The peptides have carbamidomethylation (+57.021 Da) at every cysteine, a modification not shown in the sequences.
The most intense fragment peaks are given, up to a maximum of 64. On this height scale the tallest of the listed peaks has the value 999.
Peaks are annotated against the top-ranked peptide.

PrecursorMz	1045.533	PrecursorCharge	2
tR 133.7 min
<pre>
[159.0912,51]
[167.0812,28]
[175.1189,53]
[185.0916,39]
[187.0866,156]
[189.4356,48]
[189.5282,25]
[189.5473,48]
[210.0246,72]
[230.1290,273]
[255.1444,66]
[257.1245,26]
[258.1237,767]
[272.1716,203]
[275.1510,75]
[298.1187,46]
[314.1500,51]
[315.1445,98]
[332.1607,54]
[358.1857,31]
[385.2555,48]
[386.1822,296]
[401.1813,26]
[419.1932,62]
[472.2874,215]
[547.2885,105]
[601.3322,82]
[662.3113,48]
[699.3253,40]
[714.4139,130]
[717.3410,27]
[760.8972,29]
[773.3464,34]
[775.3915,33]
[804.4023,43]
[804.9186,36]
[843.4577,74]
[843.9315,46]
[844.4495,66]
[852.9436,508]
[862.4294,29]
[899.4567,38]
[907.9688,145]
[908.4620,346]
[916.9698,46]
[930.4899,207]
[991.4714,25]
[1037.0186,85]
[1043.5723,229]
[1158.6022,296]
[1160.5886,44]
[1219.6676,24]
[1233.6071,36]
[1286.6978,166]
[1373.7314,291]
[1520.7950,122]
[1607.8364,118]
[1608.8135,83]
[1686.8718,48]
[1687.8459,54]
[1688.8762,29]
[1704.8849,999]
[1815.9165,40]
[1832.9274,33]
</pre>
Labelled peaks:
175.1189 y1
272.1716 y2
385.2555 y3
472.2874 y4
601.3322 y5
714.4139 y6
843.4577 y7
930.4899 y8
1043.5723 y9
1158.6022 y10
1286.6978 y11
1373.7314 y12
1520.7950 y13
760.8972 y13++
1607.8364 y14
1704.8849 y15
852.9436 y15++
1832.9274 y16
916.9698 y16++
258.1237 b2
386.1822 b3
717.3410 b6
255.1444 y2-NH3
1686.8718 y15-H2O
1687.8459 y15-NH3
843.9315 y15-H2O++
1815.9165 y16-NH3
907.9688 y16-H2O++
908.4620 y16-NH3++
699.3253 b6-H2O
230.1290 a2
358.1857 a3
1037.0186 precursor-NH3++
167.0812 PS-H2O internal
185.0916 PS internal
314.1500 PSF-H2O internal
315.1445 WQ internal
332.1607 PSF internal
419.1932 PSFS internal
547.2885 PSFSK internal
662.3113 PSFSKD internal
159.0912 immonium W
First choice: AWQPSFSKDLSELESLPR
Reliability: 99%
Other possibilities: none
Modified residues: none | Calculated mass: 2089.0480 Da | Share of listed intensity explained: 86% | Cleavages seen: 16 of 17 | Protein match: Pseudouridylate synthase RPUSD4, mitochondrial (LtaPh_0102800, A0A640K7I0) | Position in protein: 9-26 | Neutral mass: 2089.051 Da | Specificity: one end was not made by the enzyme | Order not shown by the fragments: A1-W2

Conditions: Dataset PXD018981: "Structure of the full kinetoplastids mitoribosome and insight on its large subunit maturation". Species listed for the study: Leishmania tarentolae and Trypanosoma cruzi cruzi. For digestion, trypsin was used. The spectra come from Q Exactive, and fragmentation was by HCD.